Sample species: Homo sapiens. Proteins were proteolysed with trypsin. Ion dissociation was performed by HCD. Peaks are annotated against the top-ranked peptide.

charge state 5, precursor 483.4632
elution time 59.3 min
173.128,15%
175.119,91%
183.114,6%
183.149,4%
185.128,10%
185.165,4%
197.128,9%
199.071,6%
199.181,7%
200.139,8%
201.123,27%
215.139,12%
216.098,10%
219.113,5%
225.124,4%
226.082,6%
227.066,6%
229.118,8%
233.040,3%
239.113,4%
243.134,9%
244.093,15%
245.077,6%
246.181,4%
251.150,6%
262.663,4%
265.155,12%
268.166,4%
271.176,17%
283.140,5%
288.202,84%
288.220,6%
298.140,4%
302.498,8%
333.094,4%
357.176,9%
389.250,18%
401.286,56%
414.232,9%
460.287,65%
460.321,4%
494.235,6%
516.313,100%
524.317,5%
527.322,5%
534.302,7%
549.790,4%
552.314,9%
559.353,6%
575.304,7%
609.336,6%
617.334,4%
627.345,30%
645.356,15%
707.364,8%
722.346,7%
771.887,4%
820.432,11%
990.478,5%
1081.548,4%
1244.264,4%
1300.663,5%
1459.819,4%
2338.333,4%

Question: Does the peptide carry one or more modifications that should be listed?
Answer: No modification to report.

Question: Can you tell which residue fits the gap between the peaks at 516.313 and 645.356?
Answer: The match is glutamate (E): gap 129.043, residue mass 129.043.

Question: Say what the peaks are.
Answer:
175.12,y1 +R
288.20,y2 +L
401.29,y3 +L
516.31,y4 +D
645.36,y5 +E
244.09,b2 +NE
357.18,b3 +L
494.24,b4 +H
722.35,b6 +LD
707.36,b12^2
271.18,y2-17
627.35,y5-18
226.08,b2-18
227.07,b2-17
216.10,a2
185.13,internal-AI
201.12,internal-LD-28
215.14,internal-EL-28
225.12,internal-EL-18
229.12,internal-LD
243.13,internal-EL
245.08,internal-ED
251.15,internal-LH

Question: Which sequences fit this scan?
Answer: {"NELHLDHNKIQAIELEDLLR": "98%"}